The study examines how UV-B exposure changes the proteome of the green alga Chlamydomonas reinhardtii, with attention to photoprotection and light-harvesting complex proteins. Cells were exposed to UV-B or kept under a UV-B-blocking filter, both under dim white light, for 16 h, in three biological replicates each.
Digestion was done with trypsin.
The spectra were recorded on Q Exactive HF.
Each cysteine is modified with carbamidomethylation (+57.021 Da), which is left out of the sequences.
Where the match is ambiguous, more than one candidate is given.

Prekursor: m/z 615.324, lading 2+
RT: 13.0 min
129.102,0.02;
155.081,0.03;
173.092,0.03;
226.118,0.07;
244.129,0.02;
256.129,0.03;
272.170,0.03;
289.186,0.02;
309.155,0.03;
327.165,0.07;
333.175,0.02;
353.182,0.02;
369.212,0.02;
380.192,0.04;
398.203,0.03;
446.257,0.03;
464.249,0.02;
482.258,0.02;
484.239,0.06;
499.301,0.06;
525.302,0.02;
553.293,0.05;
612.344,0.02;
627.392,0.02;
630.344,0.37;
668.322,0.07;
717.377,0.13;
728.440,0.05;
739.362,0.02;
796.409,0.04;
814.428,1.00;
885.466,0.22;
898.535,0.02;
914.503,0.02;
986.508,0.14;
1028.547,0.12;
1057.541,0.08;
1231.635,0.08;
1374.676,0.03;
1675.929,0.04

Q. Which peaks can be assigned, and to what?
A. 333.175 is y3, 446.257 is y4, 630.344 is y6, 717.377 is y7, 814.428 is y8, 885.466 is y9, 986.508 is y10, 1057.541 is y11, 173.092 is b2, 244.129 is b3, 129.102 is y1-18, 796.409 is y8-18, 155.081 is b2-18, 226.118 is b3-18, 327.165 is b4-18, 398.203 is b5-18, 256.129 is int. APS, 353.182 is int. APSP, 369.212 is int. PSLA, 482.258 is int. PSPSL, 484.239 is int. PSLAD, 553.293 is int. PSPSLA

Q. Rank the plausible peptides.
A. ATATAPSPSLADK (0.99)

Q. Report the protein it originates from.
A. Protochlorophyllide reductase, chloroplastic (PORA, Q39617), residues 58 to 70.

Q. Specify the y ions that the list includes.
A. y3, y4, y6, y7, y8, y9, y10 and y11.

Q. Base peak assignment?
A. The peak at m/z 814.428 belongs to y8, i.e. the last 8 residues (PSPSLADK), charge 1+.

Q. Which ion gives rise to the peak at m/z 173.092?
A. The ion observed at m/z 173.092 is b2. It represents the first 2 residues (AT), charge 1+.